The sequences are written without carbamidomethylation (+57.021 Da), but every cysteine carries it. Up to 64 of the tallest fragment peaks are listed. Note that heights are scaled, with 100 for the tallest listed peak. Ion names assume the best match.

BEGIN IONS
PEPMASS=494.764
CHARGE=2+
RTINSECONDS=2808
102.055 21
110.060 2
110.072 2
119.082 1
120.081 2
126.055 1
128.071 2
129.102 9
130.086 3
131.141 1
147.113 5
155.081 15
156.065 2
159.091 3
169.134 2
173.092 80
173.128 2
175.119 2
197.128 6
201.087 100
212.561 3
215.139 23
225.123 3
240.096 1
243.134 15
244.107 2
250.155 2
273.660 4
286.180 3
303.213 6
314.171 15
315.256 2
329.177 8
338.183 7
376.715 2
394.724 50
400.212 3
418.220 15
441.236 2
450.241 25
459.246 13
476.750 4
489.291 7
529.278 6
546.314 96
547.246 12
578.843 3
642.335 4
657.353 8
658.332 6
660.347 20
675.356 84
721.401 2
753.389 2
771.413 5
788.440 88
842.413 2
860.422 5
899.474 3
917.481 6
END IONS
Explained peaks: y1+ +K (147.113); y2+ +R (303.213); y3+ +W (489.291); y4+ +G (546.314); y4++ (273.660); y5+ +E (675.356); y5++ (338.183); y6+ +L (788.440); y6++ (394.724); y7+ +E (917.481); y7++ (459.246); b2+ +AE (201.087); b3+ +L (314.171); b7+ (842.413); y1-H2O+ (129.102); y1-NH3+ (130.086); y5-H2O+ (657.353); y5-NH3+ (658.332); y5-H2O++ (329.177); y6-NH3+ (771.413); y7-H2O+ (899.474); y7-H2O++ (450.241); a2+ (173.092); EL-CO internal (215.139); EL-H2O internal (225.123); EL internal (243.134); GW internal (244.107); Imm-E (102.055); Imm-W (159.091)
Call: AELEGWRK
Estimated confidence: secure
Runners-up: nothing close
Modifications: none
Chemical formula: C44H69N13O13
Source protein: Sarcolemmal membrane-associated protein (Slmap, Q3URD3)
Taxon: Mus musculus
Precursor neutral mass: 987.513 Da
Residues the ladder does not order: none

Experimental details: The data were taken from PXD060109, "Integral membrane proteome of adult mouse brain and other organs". Organism: Mus musculus. The sample: genotype: wild type; material: bladder; extract: integral membrane fraction (carbonate-extracted); time: adult. Protein digestion was performed with trypsin.